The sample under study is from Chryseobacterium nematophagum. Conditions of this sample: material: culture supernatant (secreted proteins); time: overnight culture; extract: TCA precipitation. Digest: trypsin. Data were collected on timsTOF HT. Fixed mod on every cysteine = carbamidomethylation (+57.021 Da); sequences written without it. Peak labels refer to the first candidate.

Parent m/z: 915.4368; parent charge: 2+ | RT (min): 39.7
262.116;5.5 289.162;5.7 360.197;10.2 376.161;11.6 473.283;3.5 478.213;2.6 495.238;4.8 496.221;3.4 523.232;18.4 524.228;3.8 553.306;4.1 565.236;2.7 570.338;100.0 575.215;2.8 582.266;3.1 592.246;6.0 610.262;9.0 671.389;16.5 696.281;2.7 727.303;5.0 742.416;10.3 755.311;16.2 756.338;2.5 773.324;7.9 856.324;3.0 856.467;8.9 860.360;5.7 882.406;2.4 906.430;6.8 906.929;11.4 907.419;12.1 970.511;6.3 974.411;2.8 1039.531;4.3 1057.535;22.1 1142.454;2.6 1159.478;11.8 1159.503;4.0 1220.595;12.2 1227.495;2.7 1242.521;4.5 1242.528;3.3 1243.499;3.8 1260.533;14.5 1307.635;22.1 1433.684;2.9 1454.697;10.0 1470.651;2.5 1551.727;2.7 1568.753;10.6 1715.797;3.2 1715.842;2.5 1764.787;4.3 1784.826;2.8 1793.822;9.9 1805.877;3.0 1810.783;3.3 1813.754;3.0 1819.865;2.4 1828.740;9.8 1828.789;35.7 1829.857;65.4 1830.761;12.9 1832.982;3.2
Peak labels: y2 289.162, y3 360.197, y4 473.283, y5 570.338, y6 671.389, y7 742.416, y8 856.467, y9 970.511, y10 1057.535, y11 1220.595, y12 1307.635, y13 1454.697, y14 1568.753, y15 1715.797, b2 262.116, b3 376.161, b4 523.232, b5 610.262, b6 773.324, b7 860.360, b8 974.411, b10 1159.478, b11 1260.533, b13 1470.651, y5-NH3 553.306, y10-H2O 1039.531, y14-NH3 1551.727, b5-H2O 592.246, b6-H2O 755.311, b10-NH3 1142.454, b11-H2O 1242.521, b11-NH3 1243.499, a4 495.238, a5 582.266, precursor-H2O++ 906.430, precursor-NH3++ 906.929, precursor 1829.857, int. FNFS 496.221
Possible identities:
1. NFNFSYSNNATPLANR [almost certain, 99%]
Elemental formula: C80H116N24O26 | Monoisotopic mass: 1828.8493 Da | Error: +5.3 ppm | Bond coverage: 14 of 15 | Precursor neutral mass: 1828.859 Da | Order not shown by the fragments: N15-R16